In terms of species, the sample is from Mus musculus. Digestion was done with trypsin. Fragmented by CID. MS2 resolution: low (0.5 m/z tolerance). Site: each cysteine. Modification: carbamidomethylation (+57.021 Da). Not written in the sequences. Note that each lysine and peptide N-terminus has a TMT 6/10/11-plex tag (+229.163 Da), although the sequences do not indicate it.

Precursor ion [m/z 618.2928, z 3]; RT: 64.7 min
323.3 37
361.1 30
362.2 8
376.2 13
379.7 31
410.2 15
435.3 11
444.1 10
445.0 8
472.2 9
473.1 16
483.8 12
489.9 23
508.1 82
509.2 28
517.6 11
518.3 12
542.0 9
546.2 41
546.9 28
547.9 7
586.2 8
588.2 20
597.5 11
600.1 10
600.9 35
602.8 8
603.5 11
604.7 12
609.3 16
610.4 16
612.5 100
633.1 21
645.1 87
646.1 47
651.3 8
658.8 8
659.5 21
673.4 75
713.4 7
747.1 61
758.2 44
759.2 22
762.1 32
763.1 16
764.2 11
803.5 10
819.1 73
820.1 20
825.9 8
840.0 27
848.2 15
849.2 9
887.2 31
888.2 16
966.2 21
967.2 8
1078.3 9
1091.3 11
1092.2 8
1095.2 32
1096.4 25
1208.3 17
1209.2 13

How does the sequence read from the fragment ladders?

The precursor m/z of 618.2928 at charge 3+ translates to a neutral mass of 1851.857 Da.

y series, C-terminal residue first, counted from water plus a proton (19.018):
y2 361.1: +342.1 = tentatively R + W, order unknown
y3 508.1: +147.0 = F
y4 645.1: +137.0 = H
y5 758.2: +113.1 = L/I
y6 887.2: +129.0 = E
y8 1091.3: +204.1 = tentatively F + G, or G + M(+15.99), order unknown
Intact peptide (MH+) less the final y ion: 761.6 = a stretch of undetermined residues

b ladder, read from the N-terminal end, beginning with a proton (1.007):
b2 473.1: +472.1 = tentatively D + Q, or E + N, or G + W, or R + S, after taking off the terminal +229.16, order unknown
b3 633.1: +160.0 = C(+57.02)
b4 762.1: +129.0 = E
b5 819.1: +57.0 = G
b6 966.2: +147.1 = F
b7 1095.2: +129.0 = E
b8 1208.3: +113.1 = L/I

Combined: [472.1]CEGFELHF[342.1]. These steps give only the mass of each gap. Mass does not tell L from I, so L stands for either.

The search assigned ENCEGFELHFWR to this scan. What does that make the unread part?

- (tmt)-EN: calculated 472.248, observed 472.1
- WR: calculated 342.180, observed 342.1
Whole peptide: calculated 1851.857 Da, measured 1851.857.

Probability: 99%
Marked peaks: 361.1 is y2+, 362.2 is y2+ isotope, 379.7 is y5++, 444.1 is y6++, 473.1 is b2+, 483.8 is b6++, 508.1 is y3+, 509.2 is y3+ isotope, 517.6 is y7++, 546.2 is y8++, 604.7 is b8++, 612.5 is parent-H2O+++, 633.1 is b3+, 645.1 is y4+, 646.1 is y4+ isotope, 673.4 is b9++, 747.1 is b10++, 758.2 is y5+, 759.2 is y5+ isotope, 762.1 is b4+, 763.1 is b4+ isotope, 819.1 is b5+, 820.1 is b5+ isotope, 840.0 is b11++, 887.2 is y6+, 888.2 is y6+ isotope, 966.2 is b6+, 967.2 is b6+ isotope, 1078.3 is b7-NH3+, 1091.3 is y8+, 1092.2 is y8+ isotope, 1095.2 is b7+, 1208.3 is b8+, 1209.2 is b8+ isotope